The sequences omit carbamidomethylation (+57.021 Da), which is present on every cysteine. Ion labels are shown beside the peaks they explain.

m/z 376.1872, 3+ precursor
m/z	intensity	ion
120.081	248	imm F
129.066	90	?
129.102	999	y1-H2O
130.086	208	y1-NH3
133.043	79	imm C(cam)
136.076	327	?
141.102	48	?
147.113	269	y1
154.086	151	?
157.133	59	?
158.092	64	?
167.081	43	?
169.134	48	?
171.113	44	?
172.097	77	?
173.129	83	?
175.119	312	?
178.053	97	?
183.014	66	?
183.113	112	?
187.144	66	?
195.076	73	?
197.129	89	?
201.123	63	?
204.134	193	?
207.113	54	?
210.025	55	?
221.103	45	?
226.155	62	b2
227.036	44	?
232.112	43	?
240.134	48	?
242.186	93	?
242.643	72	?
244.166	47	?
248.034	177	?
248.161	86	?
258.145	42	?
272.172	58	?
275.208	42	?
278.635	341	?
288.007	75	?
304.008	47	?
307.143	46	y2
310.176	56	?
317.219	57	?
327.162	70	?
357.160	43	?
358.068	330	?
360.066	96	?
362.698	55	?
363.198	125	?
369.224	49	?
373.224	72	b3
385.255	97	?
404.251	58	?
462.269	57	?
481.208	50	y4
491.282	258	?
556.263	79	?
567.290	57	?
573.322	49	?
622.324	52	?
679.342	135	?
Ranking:
1) KPFICSSCK (good)
Modifications: only the fixed ones
Elemental formula: C48H79N13O14S2
Calculated mass: 1125.5311 Da
Mass error: +7.7 ppm
Intensity explained: 28%
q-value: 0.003
Measured neutral mass: 1125.540 Da

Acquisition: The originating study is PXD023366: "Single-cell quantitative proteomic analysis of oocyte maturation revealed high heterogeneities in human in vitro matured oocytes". The specimen is from Homo sapiens. Single-cell label-free proteomics compared human oocytes at the germinal vesicle (immature) stage with metaphase II oocytes matured in vitro or in vivo, to describe protein changes during maturation and heterogeneity of in vitro matured oocytes. Several oocytes were often taken from the same donor. Experimental condition: material: oocyte (single cell); time: metaphase II; treatment: in vivo maturation. The sample was digested using trypsin. Instrument: Q Exactive HF, HCD.